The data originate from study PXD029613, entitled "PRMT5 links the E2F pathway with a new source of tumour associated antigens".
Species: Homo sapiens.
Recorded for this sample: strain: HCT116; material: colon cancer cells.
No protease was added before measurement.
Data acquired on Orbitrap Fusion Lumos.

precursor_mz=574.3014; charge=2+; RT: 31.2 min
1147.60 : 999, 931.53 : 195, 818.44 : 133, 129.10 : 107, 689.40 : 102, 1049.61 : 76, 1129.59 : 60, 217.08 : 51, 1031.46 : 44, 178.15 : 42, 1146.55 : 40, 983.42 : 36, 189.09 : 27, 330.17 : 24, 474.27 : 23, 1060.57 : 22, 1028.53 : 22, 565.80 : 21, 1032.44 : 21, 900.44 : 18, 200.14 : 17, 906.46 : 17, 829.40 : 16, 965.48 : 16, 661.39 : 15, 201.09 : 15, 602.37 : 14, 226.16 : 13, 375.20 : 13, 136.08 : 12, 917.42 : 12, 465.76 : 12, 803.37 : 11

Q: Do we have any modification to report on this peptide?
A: No.

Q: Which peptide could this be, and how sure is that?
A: SEIESKVREA
How sure: very high

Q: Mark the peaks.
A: 375.20 y3+ | 474.27 y4+ | 602.37 y5+ | 689.40 y6+ | 818.44 y7+ | 931.53 y8+ | 1060.57 y9+ | 217.08 b2+ | 330.17 b3+ | 201.09 y2-H2O+ | 189.09 a2+ | 1147.60 p+

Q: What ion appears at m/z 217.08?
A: Ion b2+ is the peak at m/z 217.08: the first 2 residues (SE), charge 1+.